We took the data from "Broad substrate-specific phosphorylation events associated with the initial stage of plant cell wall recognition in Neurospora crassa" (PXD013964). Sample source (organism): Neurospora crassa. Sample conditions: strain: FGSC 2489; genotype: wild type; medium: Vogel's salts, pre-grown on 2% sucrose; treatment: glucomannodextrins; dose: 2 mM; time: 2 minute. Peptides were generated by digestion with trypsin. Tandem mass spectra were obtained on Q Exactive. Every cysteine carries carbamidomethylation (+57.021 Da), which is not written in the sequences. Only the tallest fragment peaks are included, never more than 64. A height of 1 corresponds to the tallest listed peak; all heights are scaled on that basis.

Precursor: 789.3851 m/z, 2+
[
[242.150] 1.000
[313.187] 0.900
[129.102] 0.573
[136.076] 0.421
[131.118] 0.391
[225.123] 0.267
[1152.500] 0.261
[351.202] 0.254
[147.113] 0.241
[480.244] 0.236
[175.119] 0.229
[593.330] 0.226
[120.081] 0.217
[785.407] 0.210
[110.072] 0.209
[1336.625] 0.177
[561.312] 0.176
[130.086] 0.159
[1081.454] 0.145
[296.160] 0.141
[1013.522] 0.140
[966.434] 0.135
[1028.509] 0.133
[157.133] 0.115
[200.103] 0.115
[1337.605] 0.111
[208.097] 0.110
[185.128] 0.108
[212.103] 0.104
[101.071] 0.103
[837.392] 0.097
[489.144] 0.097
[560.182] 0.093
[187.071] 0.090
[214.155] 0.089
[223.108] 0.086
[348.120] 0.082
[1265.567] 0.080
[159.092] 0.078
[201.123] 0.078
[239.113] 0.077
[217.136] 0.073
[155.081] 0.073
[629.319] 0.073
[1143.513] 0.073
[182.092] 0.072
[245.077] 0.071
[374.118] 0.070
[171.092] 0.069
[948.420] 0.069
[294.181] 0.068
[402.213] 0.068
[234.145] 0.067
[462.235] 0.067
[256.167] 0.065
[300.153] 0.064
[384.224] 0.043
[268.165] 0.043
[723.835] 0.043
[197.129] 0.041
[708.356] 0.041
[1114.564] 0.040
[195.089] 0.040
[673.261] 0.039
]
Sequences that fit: {"IQALADEEDIEGFK": "secure, 99%"}
Molecular formula: C69H108N16O26
Theoretical neutral mass: 1576.7621 Da
Mass error: -4.1 ppm
Backbone bonds with an ion: 12 of 13
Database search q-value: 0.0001
Order not fixed by the main ion series: I1-Q2
Fragment annotation: {"242.150": "b2", "313.187": "b3", "129.102": "y1-H2O", "225.123": "b2-NH3", "1152.500": "y10", "351.202": "y3", "147.113": "y1", "480.244": "y4", "593.330": "y5", "120.081": "imm(F)", "1336.625": "y12", "130.086": "y1-NH3", "1081.454": "y9", "296.160": "b3-NH3", "966.434": "y8", "157.133": "internal-AL-CO", "200.103": "internal-QA", "185.128": "internal-AL", "101.071": "imm(Q)", "837.392": "y7", "489.144": "internal-DEED", "187.071": "internal-AD", "214.155": "a2", "245.077": "internal-DE", "374.118": "internal-DEE", "948.420": "y8-H2O", "294.181": "y2", "462.235": "y4-H2O", "256.167": "internal-ALA", "300.153": "internal-LAD", "384.224": "internal-QALA", "723.835": "y13-H2O^2+", "708.356": "y6"}